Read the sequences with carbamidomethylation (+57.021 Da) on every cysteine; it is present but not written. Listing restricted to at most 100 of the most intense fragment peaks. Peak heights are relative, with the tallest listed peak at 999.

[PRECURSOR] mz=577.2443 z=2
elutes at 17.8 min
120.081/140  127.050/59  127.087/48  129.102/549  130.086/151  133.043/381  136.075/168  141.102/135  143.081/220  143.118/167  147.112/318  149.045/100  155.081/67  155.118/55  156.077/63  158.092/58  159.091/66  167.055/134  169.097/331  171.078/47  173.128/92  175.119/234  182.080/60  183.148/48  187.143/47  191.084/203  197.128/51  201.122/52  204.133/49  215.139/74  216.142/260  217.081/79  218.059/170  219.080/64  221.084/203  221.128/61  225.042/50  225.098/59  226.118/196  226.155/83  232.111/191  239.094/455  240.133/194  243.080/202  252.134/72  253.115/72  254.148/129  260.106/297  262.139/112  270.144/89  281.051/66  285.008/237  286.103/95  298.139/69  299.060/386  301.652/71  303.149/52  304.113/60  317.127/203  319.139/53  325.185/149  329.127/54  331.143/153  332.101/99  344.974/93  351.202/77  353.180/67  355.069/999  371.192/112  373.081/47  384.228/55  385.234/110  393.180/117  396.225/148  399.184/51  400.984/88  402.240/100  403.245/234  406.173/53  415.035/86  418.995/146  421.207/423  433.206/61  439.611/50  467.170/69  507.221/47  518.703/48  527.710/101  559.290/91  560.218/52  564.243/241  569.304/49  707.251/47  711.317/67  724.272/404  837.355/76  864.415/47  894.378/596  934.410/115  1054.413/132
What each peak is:
147.112 → y1
262.139 → y2
393.180 → y3
507.221 → y4
564.243 → y5
724.272 → y6
837.355 → y7
894.378 → y8
1054.413 → y9
527.710 → y9²⁺
260.106 → b2
317.127 → b3
129.102 → y1-H2O
130.086 → y1-NH3
707.251 → y6-NH3
518.703 → y9-H2O²⁺
232.111 → a2
331.143 → CGL internal
332.101 → CGN internal
133.043 → C(cam) immonium
Ranking:
* VCGLCGNMDK, probability 99%
PTMs: only the fixed ones; Molecular formula: C44H76N14O16S3; Monoisotopic mass: 1152.4726 Da; Cleavages seen: 9 of 9; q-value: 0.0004; Peptide ends: one end was not made by the enzyme

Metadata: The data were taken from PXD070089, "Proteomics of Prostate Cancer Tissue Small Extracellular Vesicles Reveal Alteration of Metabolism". Sample origin: Mus musculus. Recorded for this sample: material: prostate tissue small extracellular vesicles; extract: ultracentrifugation with iodixanol density cushion. Digestion: trypsin. Instrument: Q Exactive HF, HCD.